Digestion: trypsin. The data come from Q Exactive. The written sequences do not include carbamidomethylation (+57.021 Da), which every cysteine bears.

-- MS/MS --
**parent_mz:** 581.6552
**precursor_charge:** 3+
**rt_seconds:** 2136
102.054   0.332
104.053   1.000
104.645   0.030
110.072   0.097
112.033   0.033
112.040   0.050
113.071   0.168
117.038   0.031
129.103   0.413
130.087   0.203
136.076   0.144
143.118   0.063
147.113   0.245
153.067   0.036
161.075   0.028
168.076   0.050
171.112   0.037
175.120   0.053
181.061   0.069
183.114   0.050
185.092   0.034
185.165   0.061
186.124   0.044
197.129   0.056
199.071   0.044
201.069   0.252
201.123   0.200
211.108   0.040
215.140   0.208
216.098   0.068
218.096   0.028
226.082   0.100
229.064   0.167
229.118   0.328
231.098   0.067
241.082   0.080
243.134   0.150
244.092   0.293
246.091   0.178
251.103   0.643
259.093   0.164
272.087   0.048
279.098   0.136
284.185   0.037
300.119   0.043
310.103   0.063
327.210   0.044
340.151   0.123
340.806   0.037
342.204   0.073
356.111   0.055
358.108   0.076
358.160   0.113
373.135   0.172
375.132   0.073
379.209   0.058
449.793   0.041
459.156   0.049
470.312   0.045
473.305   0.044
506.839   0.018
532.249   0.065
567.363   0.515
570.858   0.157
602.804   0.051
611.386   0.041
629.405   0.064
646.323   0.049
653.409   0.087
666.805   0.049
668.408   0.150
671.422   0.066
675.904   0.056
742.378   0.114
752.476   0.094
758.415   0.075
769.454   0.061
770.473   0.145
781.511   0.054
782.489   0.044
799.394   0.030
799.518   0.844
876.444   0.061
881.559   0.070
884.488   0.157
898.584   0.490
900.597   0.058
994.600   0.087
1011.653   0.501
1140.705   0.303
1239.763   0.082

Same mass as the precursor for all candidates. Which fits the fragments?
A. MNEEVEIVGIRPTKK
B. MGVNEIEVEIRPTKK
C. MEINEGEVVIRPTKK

Candidate A. How many b and y ions match? 12 for A, 3 for B and 3 for C.

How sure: very high, 99%
Fragment ions:
- 102.054: immonium E
- 104.053: immonium M
- 129.103: y1-H2O
- 130.087: y1-NH3
- 147.113: y1
- 218.096: a2
- 229.064: b2-NH3
- 246.091: b2
- 327.210: internal-GIR
- 340.151: internal-EEV-H2O
- 342.204: internal-VEI
- 358.108: b3-NH3
- 358.160: internal-EEV
- 373.135: internal-NEE
- 375.132: b3
- 449.793: y8²⁺
- 473.305: y4
- 570.858: y10²⁺
- 611.386: y11-H2O²⁺
- 629.405: y5
- 675.904: y12-H2O²⁺
- 781.511: y7-H2O
- 782.489: y7-NH3
- 799.518: y7
- 881.559: y8-NH3
- 898.584: y8
- 1011.653: y9
- 1140.705: y10
- 1239.763: y11